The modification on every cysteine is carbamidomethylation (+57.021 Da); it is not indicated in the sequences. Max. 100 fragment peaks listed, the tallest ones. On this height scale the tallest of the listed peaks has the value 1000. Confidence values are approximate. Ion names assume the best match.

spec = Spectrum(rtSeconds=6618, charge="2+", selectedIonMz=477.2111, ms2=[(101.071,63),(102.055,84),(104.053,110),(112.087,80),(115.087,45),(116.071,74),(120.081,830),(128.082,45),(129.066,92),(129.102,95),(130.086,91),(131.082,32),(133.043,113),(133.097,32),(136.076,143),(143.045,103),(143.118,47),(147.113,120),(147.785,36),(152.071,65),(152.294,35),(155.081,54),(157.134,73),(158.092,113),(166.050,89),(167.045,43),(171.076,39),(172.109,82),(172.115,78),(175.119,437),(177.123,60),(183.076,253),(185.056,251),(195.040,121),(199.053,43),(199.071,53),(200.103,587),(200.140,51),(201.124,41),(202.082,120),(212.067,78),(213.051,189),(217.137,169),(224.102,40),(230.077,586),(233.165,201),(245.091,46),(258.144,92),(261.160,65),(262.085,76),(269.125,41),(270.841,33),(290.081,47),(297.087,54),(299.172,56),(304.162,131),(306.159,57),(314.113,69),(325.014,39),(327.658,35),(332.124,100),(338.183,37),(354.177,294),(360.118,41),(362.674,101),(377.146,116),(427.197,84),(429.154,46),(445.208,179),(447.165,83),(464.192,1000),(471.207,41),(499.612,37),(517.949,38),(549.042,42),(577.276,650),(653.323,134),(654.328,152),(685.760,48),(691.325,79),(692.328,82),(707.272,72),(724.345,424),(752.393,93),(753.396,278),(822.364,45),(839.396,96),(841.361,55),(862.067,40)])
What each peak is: immonium E (102.055) | immonium R-NH3 (112.087) | immonium F (120.081) | immonium C(cam) (133.043) | y1-NH3+ (158.092) | y1+ (175.119) | a2+ (202.082) | b2-H2O+ (212.067) | b2-NH3+ (213.051) | b2+ (230.077) | int FI-CO (233.165) | int FI (261.160) | int CE-CO (262.085) | int CE (290.081) | y2+ (304.162) | b3-NH3+ (360.118) | y5++ (362.674) | b3+ (377.146) | y3-NH3+ (447.165) | y3+ (464.192) | y4+ (577.276) | y5+ (724.345)
Candidates:
* DNFICER: near certain
Molecular formula: C39H60N12O14S
Calculated monoisotopic mass: 952.4073 Da
Mass error: +0.4 ppm
Explained intensity: 48%
Cleavages seen: 5 of 6
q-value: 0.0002
Precursor neutral mass: 952.408 Da

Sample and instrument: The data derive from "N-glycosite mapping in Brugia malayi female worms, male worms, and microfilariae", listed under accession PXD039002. Organism: Brugia malayi. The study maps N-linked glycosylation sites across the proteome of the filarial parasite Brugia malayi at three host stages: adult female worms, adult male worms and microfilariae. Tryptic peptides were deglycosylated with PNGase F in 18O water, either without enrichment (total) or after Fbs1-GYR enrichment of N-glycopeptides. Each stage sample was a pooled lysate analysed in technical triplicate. The sample: material: whole worms; time: adult male; treatment: PNGase F deglycosylation in 18O water; extract: total tryptic peptides (no enrichment). The digestion used trypsin. Instrument of acquisition: Q Exactive.